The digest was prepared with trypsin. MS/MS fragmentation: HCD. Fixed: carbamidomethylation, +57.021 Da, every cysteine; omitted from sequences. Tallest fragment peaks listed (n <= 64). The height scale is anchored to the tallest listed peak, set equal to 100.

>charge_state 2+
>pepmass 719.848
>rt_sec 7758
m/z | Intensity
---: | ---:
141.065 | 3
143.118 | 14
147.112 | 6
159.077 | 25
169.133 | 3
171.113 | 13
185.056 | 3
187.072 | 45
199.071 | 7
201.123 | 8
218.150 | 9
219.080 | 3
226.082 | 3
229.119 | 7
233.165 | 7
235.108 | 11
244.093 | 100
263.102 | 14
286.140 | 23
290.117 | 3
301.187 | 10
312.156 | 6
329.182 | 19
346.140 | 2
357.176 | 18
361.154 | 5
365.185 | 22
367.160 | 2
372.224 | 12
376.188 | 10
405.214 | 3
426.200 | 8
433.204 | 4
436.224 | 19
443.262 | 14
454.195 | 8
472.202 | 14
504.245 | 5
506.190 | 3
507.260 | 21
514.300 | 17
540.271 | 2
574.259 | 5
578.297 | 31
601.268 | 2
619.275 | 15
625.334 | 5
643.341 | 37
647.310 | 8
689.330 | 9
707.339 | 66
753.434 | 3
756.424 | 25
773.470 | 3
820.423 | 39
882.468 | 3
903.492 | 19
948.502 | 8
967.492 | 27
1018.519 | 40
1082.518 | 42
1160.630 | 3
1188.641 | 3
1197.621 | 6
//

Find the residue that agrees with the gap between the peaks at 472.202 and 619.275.
Spacing 147.073 -> phenylalanine (F), residue mass 147.068.

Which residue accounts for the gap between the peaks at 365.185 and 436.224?
The spacing of 71.039 matches alanine (A), whose residue mass is 71.037.

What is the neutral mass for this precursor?
Neutral mass = 2 × (m/z − 1.00728) = 1437.681 Da.

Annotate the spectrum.
147.112 is y1 +K, 218.150 is y2 +A, 365.185 is y3 +M(ox), 436.224 is y4 +A, 507.260 is y5 +A, 578.297 is y6 +A, 707.339 is y7 +E, 820.423 is y8 +I, 967.492 is y9 +F, 1082.518 is y10 +D, 187.072 is b2 +DA, 244.093 is b3 +G, 357.176 is b4 +L, 472.202 is b5 +D, 619.275 is b6 +F, 201.123 is y2-NH3, 301.187 is y3-CH4SO, 372.224 is y4-CH4SO, 443.262 is y5-CH4SO, 514.300 is y6-CH4SO, 643.341 is y7-CH4SO, 689.330 is y7-H2O, 756.424 is y8-CH4SO, 903.492 is y9-CH4SO, 1018.519 is y10-CH4SO, 226.082 is b3-H2O, 454.195 is b5-H2O, 159.077 is a2, 329.182 is a4, 143.118 is internal GL-CO, 171.113 is internal GL, 219.080 is internal AM(ox), 229.119 is internal LD, 235.108 is internal DF-CO, 263.102 is internal DF, 286.140 is internal GLD, 290.117 is internal AAM(ox), 361.154 is internal AAAM(ox), 376.188 is internal LDF

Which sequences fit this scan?
DAGLDFIEAAAM(ox)AK
Match confidence: 99%

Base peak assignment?
What appears at m/z 244.093 is b3, namely the first 3 residues (DAG), charge 1+.